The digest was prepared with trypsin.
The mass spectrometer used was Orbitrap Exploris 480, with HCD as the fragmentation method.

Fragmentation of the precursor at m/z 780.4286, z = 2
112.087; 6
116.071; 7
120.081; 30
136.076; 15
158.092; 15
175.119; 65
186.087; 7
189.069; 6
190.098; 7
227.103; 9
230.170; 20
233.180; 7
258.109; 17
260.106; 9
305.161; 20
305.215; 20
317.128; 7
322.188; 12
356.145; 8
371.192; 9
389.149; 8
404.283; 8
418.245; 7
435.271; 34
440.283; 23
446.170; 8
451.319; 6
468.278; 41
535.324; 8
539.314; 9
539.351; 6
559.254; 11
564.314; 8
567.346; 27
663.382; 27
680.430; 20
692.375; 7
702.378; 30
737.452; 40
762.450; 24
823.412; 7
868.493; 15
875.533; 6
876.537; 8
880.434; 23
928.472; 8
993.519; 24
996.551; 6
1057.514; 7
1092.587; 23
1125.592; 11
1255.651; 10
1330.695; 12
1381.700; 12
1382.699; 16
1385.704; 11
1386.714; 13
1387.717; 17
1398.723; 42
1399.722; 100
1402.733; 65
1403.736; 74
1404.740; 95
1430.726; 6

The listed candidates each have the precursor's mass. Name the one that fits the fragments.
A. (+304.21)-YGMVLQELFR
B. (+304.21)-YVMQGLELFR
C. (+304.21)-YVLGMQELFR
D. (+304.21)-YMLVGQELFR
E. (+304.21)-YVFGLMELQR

C, peptide (+304.21)-YVLGMQELFR.

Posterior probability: 0.99
Annotated peaks: 175.119 y1, 468.278 b1, 737.452 b4, 435.271 y3, 120.081 F immonium, 567.346 b2, 993.519 y8, 440.283 a1, 880.434 y7, 1092.587 y9, 680.430 b3, 305.161 y2-NH3, 305.215 whole tag, 158.092 y1-NH3, 868.493 b5, 136.076 Y immonium, 322.188 y2, 1125.592 b7, 371.192 int. QEL, 564.314 y4, 446.170 int. GMQE, 389.149 int. MQE, 317.128 int. GMQ, 823.412 y6, 418.245 y3-NH3, 692.375 y5, 112.087 R-NH3 immonium, 996.551 b6, 539.351 a2